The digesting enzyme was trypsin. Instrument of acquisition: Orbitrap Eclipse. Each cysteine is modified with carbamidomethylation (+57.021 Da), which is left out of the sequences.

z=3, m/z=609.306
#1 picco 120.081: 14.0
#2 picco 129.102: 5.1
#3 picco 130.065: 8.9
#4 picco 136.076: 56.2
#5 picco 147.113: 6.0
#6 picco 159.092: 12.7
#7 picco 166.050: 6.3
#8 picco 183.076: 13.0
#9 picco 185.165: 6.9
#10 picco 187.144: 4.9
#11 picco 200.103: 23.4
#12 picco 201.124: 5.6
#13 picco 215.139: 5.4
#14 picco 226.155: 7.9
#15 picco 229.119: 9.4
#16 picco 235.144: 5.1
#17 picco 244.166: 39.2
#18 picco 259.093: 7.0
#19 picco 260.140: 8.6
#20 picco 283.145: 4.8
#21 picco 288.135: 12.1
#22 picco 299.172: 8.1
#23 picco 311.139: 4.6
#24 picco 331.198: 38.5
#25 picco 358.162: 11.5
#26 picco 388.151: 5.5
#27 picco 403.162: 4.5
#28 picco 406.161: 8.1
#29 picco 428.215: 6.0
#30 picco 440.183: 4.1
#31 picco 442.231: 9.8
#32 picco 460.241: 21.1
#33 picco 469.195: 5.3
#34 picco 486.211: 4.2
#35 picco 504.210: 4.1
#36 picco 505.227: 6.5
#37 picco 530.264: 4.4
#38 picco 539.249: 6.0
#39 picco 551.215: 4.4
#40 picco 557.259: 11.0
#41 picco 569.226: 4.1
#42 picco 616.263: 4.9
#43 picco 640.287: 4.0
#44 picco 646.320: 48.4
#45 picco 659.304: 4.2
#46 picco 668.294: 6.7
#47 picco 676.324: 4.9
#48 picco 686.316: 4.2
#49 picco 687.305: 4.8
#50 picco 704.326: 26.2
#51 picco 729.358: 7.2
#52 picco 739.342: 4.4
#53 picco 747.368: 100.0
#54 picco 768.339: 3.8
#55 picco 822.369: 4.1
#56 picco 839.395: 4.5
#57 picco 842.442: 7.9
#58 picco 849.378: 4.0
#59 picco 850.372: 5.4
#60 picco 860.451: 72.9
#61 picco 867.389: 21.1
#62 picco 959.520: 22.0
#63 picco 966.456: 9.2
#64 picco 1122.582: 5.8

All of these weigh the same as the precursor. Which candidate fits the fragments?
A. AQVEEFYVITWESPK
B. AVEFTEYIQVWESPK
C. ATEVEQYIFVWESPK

Pick A, AQVEEFYVITWESPK. Matches among the b and y ions: 16 for A, 5 for B and 5 for C.

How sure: 99%
Fragment assignments:
m/z 120.081: immonium F
m/z 129.102: y_1-H2O
m/z 136.076: immonium Y
m/z 147.113: y_1
m/z 159.092: immonium W
m/z 183.076: b_2-NH3
m/z 187.144: int(IT-CO)
m/z 200.103: b_2
m/z 201.124: int(VE-CO)
m/z 215.139: int(IT)
m/z 226.155: y_2-H2O
m/z 229.119: int(VE)
m/z 244.166: y_2
m/z 259.093: int(EE)
m/z 260.140: int(TW-CO)
m/z 283.145: int(FY-CO)
m/z 288.135: int(TW)
m/z 299.172: b_3
m/z 311.139: int(FY)
m/z 331.198: y_3
m/z 358.162: int(VEE)
m/z 388.151: int(EEF-H2O)
m/z 403.162: int(WES)
m/z 406.161: int(EEF)
m/z 428.215: b_4
m/z 440.183: int(EFY)
m/z 442.231: y_4-H2O
m/z 460.241: y_4
m/z 504.210: int(TWES)
m/z 505.227: int(VEEF)
m/z 530.264: int(ITWE)
m/z 539.249: b_5-H2O
m/z 557.259: b_5
m/z 569.226: int(EEFY)
m/z 646.320: y_5
m/z 686.316: b_6-H2O
m/z 687.305: b_6-NH3
m/z 704.326: b_6
m/z 729.358: y_6-H2O
m/z 747.368: y_6
m/z 839.395: a_7
m/z 842.442: y_7-H2O
m/z 849.378: b_7-H2O
m/z 860.451: y_7
m/z 867.389: b_7
m/z 959.520: y_8
m/z 966.456: b_8
m/z 1122.582: y_9